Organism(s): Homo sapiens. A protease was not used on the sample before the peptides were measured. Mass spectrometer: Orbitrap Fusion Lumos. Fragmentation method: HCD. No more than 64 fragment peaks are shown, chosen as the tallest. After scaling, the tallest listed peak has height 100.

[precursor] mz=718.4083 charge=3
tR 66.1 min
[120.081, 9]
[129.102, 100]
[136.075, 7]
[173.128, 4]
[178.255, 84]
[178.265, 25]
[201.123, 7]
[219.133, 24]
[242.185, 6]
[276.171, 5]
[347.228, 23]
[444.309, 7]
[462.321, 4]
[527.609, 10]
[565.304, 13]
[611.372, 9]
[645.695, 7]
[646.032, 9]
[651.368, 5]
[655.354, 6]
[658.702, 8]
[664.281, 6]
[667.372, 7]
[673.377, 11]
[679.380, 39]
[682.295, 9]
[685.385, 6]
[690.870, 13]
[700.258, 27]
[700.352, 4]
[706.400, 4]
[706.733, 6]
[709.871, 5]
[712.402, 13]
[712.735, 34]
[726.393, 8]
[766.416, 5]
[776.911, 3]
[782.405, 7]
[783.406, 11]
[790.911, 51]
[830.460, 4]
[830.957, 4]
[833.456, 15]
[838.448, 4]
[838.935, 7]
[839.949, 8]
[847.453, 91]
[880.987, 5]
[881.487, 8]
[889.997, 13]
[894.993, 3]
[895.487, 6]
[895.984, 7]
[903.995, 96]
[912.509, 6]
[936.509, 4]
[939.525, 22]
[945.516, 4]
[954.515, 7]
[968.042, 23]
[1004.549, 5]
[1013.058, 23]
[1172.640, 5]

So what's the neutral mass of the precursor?
From (m/z − 1.00728) × 3 we get 2152.203 Da.

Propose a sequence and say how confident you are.
  KFGEEIARLQHAAELIKTV [confident]

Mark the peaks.
imm(F) (120.081) | y2-H2O (201.123) | y2 (219.133) | int. IK (242.185) | b2 (276.171) | y3 (347.228) | b11^2 (655.354) | b12^2 (690.870) | precursor-H2O^3 (712.402) | precursor-NH3^3 (712.735) | b13^2 (726.393) | b14-NH3^2 (782.405) | b14^2 (790.911) | b15-H2O^2 (838.448) | b15-NH3^2 (838.935) | b15^2 (847.453) | b16-H2O^2 (894.993) | b16-NH3^2 (895.487) | b16-NH3^2+i (895.984) | b16^2 (903.995) | y17^2 (939.525) | b17^2 (968.042) | y18-NH3^2 (1004.549) | y18^2 (1013.058) | b10 (1172.640)

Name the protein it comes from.
Programmed cell death 6-interacting protein (PDCD6IP, Q8WUM4), residues 269 to 287.